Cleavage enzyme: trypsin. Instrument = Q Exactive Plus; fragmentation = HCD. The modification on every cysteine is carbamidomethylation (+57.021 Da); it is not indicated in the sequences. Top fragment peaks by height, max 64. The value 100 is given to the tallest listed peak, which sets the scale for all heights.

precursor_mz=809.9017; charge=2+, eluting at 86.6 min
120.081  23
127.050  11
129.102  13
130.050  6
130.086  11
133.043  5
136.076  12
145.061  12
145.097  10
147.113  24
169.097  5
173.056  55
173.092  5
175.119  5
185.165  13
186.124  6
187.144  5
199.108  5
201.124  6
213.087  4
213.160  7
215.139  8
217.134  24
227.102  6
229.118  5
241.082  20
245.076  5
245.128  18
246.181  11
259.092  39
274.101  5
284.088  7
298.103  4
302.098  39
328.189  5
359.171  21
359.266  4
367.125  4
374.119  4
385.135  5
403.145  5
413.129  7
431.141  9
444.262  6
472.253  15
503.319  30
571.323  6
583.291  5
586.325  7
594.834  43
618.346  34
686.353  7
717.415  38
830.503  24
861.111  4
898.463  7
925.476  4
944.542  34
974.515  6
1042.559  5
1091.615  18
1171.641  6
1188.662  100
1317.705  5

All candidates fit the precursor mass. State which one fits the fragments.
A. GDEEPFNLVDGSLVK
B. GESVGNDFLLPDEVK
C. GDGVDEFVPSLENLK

Final answer: A, GDEEPFNLVDGSLVK.

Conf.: firm
Assigned peaks: {"Imm-F": 120.081, "y1-H2O": 129.102, "y1-NH3": 130.086, "a2": 145.061, "y1": 147.113, "b2": 173.056, "LV-CO internal": 185.165, "EP-CO internal": 199.108, "SL internal": 201.124, "LV internal": 213.160, "PF-CO internal": 217.134, "EP internal": 227.102, "EE-H2O internal": 241.082, "DE internal": 245.076, "PF internal": 245.128, "y2": 246.181, "EE internal": 259.092, "a3": 274.101, "b3-H2O": 284.088, "b3": 302.098, "LVD internal": 328.189, "PFN internal": 359.171, "y3": 359.266, "DEE internal": 374.119, "a4": 403.145, "b4-H2O": 413.129, "b4": 431.141, "PFNL internal": 472.253, "y5": 503.319, "PFNLV internal": 571.323, "y11-NH3++": 586.325, "y11++": 594.834, "y6": 618.346, "PFNLVD internal": 686.353, "y7": 717.415, "y8": 830.503, "y9": 944.542, "y10": 1091.615, "y11-NH3": 1171.641, "y11": 1188.662, "y12": 1317.705}